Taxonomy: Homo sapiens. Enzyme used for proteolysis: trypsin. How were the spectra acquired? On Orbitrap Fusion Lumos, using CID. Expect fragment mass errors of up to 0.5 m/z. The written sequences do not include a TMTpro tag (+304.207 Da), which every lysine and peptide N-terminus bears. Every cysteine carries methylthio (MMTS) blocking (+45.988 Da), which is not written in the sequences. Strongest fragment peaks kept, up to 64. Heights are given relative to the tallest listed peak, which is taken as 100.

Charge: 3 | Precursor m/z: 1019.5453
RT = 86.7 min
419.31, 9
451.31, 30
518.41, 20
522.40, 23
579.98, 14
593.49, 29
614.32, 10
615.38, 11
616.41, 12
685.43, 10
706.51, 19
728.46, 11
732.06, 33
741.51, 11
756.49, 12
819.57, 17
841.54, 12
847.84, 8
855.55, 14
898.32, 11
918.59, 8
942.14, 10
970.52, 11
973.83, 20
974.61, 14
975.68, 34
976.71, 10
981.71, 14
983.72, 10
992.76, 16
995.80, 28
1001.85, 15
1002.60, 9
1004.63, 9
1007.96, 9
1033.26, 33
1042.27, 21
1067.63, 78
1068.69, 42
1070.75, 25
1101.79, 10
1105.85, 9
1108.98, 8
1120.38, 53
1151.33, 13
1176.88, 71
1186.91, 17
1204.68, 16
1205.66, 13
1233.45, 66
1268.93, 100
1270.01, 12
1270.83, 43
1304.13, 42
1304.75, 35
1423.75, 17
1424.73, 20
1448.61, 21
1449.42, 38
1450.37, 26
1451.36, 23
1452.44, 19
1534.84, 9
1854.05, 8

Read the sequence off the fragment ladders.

The precursor at m/z 1019.5453 with charge 3+ has a neutral mass of 3055.614 Da.

With water plus a proton (19.018) as the starting point, the y ladder from the C-terminus reads:
y1 451.31: +432.29 = K(+304.21)
y2 614.32: +163.01 = Y
y3 685.43: +71.11 = A
y4 756.49: +71.06 = A
y5 855.55: +99.06 = V
y6 970.52: +114.97 = D
y7 1067.63: +97.11 = P
y8 1204.68: +137.05 = H
Delta (MH+ - last y): 1851.94 = an unresolved gap

b-ion series, N-terminus onward, starting at 1.007 (a proton):
b1 419.31: +418.30 = N with the terminal +304.21
b2 518.41: +99.10 = V
b3 615.38: +96.97 = P
b4 728.46: +113.08 = L/I
b5 841.54: +113.08 = L/I
b6 1004.63: +163.09 = Y
b7 1105.85: +101.22 = T
b8 1176.88: +71.03 = A

From b 1176.88, y 1204.68 and the neutral mass: 676.07 = an unresolved gap

Result: NVPLLYTA<676.07>HPDVAAYK, incomplete where a mass is shown. L = Leu or Ile.

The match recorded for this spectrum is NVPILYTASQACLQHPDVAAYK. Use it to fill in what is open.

SQAC(mmts)LQ weighs 676.267, for the gap of 676.07.
Its calculated mass is 3055.612 Da, and the precursor gives 3055.614.

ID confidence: 99%
Peak annotations:
419.31  b_1
451.31  y_1
518.41  b_2
614.32  y_2
615.38  b_3
685.43  y_3
728.46  b_4
732.06  b_11²⁺
756.49  y_4
841.54  b_5
855.55  y_5
970.52  y_6
995.80  b_15²⁺
1004.63  b_6
1067.63  y_7
1068.69  y_7 M+1
1101.79  b_17²⁺
1105.85  b_7
1108.98  y_17²⁺
1151.33  b_18²⁺
1176.88  b_8
1186.91  b_19²⁺
1204.68  y_8
1205.66  y_8 M+1
1304.13  b_21²⁺